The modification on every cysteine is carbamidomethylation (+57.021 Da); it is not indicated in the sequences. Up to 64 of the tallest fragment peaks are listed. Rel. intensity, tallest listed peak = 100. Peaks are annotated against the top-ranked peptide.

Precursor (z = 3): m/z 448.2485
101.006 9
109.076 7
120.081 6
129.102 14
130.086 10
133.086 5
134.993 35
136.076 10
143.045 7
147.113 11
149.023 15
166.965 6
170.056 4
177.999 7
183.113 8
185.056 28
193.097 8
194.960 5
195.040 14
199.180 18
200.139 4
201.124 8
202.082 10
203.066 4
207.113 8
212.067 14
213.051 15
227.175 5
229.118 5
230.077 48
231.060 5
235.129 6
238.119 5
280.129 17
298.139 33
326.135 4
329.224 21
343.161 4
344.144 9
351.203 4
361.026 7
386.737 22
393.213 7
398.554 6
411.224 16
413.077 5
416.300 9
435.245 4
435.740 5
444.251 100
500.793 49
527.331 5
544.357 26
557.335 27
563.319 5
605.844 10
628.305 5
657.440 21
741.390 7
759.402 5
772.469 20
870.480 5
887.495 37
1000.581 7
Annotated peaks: y_1 +K at 147.113, y_3 +RL at 416.300, y_4 +Q at 544.357, y_5 +L at 657.440, y_5^2+ at 329.224, y_6 +D at 772.469, y_6^2+ at 386.737, y_7 +D at 887.495, y_7^2+ at 444.251, y_8 +L at 1000.581, y_8^2+ at 500.793, y_9^2+ +L at 557.335, b_2 +DN at 230.077, b_3 +L at 343.161, y_1-H2O at 129.102, y_1-NH3 at 130.086, y_3-NH3^2+ at 200.139, y_4-NH3 at 527.331, y_7-H2O^2+ at 435.245, y_7-NH3^2+ at 435.740, y_10-NH3^2+ at 605.844, b_2-H2O at 212.067, b_2-NH3 at 213.051, b_3-NH3 at 326.135, a_2 at 202.082, LL-CO internal at 199.180, LD-CO internal at 201.124, DD-CO internal at 203.066, LL internal at 227.175, LD internal at 229.118, DD internal at 231.060, LDD internal at 344.144
Peptide: DNLLDDLQRLK (high, 99%)
Molecular formula: C57H99N17O20 | Calculated monoisotopic mass: 1341.7252 Da | Share of listed intensity explained: 64% | Source protein: Desmin (DES, P17661) | Position in protein: 181-191 | Organism: Homo sapiens | Observed mass: 1341.724 Da | Residues whose order the peaks leave open: D1-N2, R9-L10

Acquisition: Sample: Homo sapiens. Deep proteome mapping of normal healthy human ureter tissue. Whole-tissue protein extract was prefractionated by OFFGel isoelectric focusing into 12 fractions, each digested and analysed separately, and the resulting proteome was compared qualitatively with urine, urinary exosome, kidney, bladder and prostate databases. Sample details: run type: fraction series; material: ureter tissue; clinical group: healthy; extract: whole tissue protein extract, OFFGel isoelectric focusing prefractionation, tryptic digest; method: Q Exactive, 120 min reversed-phase gradient, DDA; fraction: OFFGel fraction 3. Protease for the digest: trypsin. The spectra were recorded with HCD fragmentation.